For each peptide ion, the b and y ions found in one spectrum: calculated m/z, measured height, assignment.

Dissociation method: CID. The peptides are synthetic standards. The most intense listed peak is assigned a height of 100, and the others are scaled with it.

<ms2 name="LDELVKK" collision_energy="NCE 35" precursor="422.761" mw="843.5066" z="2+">
<productMz>147.113 229.118 244.184 275.208 308.705 358.161 366.219 374.276 471.245 487.360 570.313 616.403 698.408 731.430</productMz>
<i>9 27 1 7 9 10 100 10 8 16 11 61 3 28</i>
<ion>"y(1)" "b(2)" "y(4)^2" "y(2)" "y(5)^2" "b(3)" "y(6)^2" "y(3)" "b(4)" "y(4)" "b(5)" "y(5)" "b(6)" "y(6)"</ion>
</ms2>

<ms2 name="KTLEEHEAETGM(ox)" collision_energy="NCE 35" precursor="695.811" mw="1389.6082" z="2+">
<productMz>223.075 230.150 324.122 343.234 434.214 453.165 460.177 469.733 472.277 524.202 534.254 581.240 584.778 613.288 631.764 653.245 738.378 790.304 867.421 919.346 938.458 1048.389 1067.500 1161.473 1168.548 1225.570 1262.521</productMz>
<i>15 3 35 3 4 9 4 10 17 16 16 7 28 67 6 27 37 47 42 22 46 10 100 12 38 47 48</i>
<ion>"y(2)" "b(2)" "y(3)" "b(3)" "b(7)^2" "y(4)" "y(8)^2" "b(8)^2" "b(4)" "y(5)" "b(9)^2" "y(10)^2" "b(10)^2" "b(11)^2" "y(11)^2" "y(6)" "b(6)" "y(7)" "b(7)" "y(8)" "b(8)" "y(9)" "b(9)" "y(10)" "b(10)" "b(11)" "y(11)"</ion>
</ms2>

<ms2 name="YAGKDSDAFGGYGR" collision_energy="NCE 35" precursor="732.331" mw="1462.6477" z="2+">
<productMz>232.140 235.108 292.129 364.180 369.159 395.204 420.224 452.225 478.211 509.247 535.233 535.251 586.770 615.281 622.283 645.275 650.799 656.315 727.352 737.310 808.347 842.379 929.411 955.416 1012.437 1044.438 1069.458 1172.533 1229.555 1232.522 1289.543 1300.592</productMz>
<i>4 3 3 1 1 4 10 11 2 40 24 24 19 60 8 3 38 40 48 3 10 22 69 15 5 100 3 3 16 5 4 1</i>
<ion>"y(2)" "b(2)" "b(3)" "y(7)^2" "b(7)^2" "y(3)" "b(4)" "y(4)" "b(9)^2" "y(5)" "b(11)^2" "b(5)" "y(11)^2" "y(12)^2" "b(6)" "b(13)^2" "y(13)^2" "y(6)" "y(7)" "b(7)" "b(8)" "y(8)" "y(9)" "b(9)" "b(10)" "y(10)" "b(11)" "y(11)" "y(12)" "b(12)" "b(13)" "y(13)"</ion>
</ms2>

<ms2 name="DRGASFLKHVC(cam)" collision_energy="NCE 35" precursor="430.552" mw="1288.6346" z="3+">
<productMz>165.082 179.048 208.092 244.117 272.135 272.139 278.117 317.651 328.681 329.157 400.194 402.215 438.240 445.731 481.250 487.226 506.770 509.761 543.271 556.304 587.811 634.294 656.355 747.378 803.423 875.473 890.455 961.492 1012.532 1018.514</productMz>
<i>1 55 1 1 3 3 29 1 9 3 6 6 1 2 1 15 15 3 39 100 1 26 13 9 1 11 1 1 1 1</i>
<ion>"b(3)^2" "y(1)" "y(3)^2" "b(5)^2" "b(2)" "y(4)^2" "y(2)" "b(6)^2" "y(5)^2" "b(3)" "b(4)" "y(6)^2" "b(8)^2" "y(7)^2" "y(8)^2" "b(5)" "b(9)^2" "y(9)^2" "y(4)" "b(10)^2" "y(10)^2" "b(6)" "y(5)" "b(7)" "y(6)" "b(8)" "y(7)" "y(8)" "b(9)" "y(9)"</ion>
</ms2>

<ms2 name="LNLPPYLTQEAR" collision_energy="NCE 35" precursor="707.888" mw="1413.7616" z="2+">
<productMz>228.134 246.156 341.218 359.198 375.199 438.271 440.730 489.256 503.257 535.324 537.783 594.325 604.305 651.346 698.387 717.389 811.471 880.452 912.519 977.505 1040.578 1074.558 1169.620 1187.642 1240.657 1301.685</productMz>
<i>5 1 5 1 1 1 1 2 1 1 100 18 4 1 3 3 3 1 1 9 1 32 1 3 1 1</i>
<ion>"b(2)" "y(2)" "b(3)" "y(6)^2" "y(3)" "b(4)" "y(7)^2" "y(8)^2" "y(4)" "b(5)" "y(9)^2" "y(10)^2" "y(5)" "y(11)^2" "b(6)" "y(6)" "b(7)" "y(7)" "b(8)" "y(8)" "b(9)" "y(9)" "b(10)" "y(10)" "b(11)" "y(11)"</ion>
</ms2>

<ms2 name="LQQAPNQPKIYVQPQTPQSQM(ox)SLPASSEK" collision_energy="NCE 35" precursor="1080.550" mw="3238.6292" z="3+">
<productMz>363.187 370.208 441.246 450.219 483.234 503.277 521.257 538.298 547.263 559.819 590.779 618.309 641.351 652.341 654.809 690.885 703.335 731.393 753.859 754.915 780.400 818.425 867.470 877.453 917.994 965.461 966.521 979.978 1005.548 1061.510 1093.519 1118.052 1118.632 1138.095 1180.551 1182.099 1255.129 1281.695 1294.655 1308.610 1351.676 1380.763 1405.663 1439.232 1482.748 1506.710 1508.822 1563.780 1605.875 1634.769 1731.822 1733.933 1834.981 1859.880 1958.949</productMz>
<i>3 2 6 8 1 1 2 1 1 1 1 97 1 1 1 3 37 8 11 21 9 11 38 1 38 9 6 5 3 10 3 2 8 7 15 7 3 7 11 2 3 26 75 2 2 18 100 1 1 1 21 11 12 1 1</i>
<ion>"y(3)" "b(3)" "b(4)" "y(4)" "y(9)^2" "b(9)^2" "y(5)" "b(5)" "y(10)^2" "b(10)^2" "y(11)^2" "y(6)" "b(11)^2" "b(6)" "y(12)^2" "b(12)^2" "y(13)^2" "y(7)" "y(14)^2" "b(13)^2" "b(7)" "y(8)" "b(15)^2" "b(8)" "b(16)^2" "y(9)" "b(17)^2" "y(18)^2" "b(9)" "y(19)^2" "y(10)" "y(20)^2" "b(10)" "b(20)^2" "y(11)" "y(21)^2" "b(22)^2" "b(11)" "y(23)^2" "y(12)" "y(24)^2" "b(12)" "y(13)" "b(26)^2" "b(27)^2" "y(14)" "b(13)" "y(28)^2" "b(14)" "y(15)" "y(16)" "b(15)" "b(16)" "y(17)" "y(18)"</ion>
</ms2>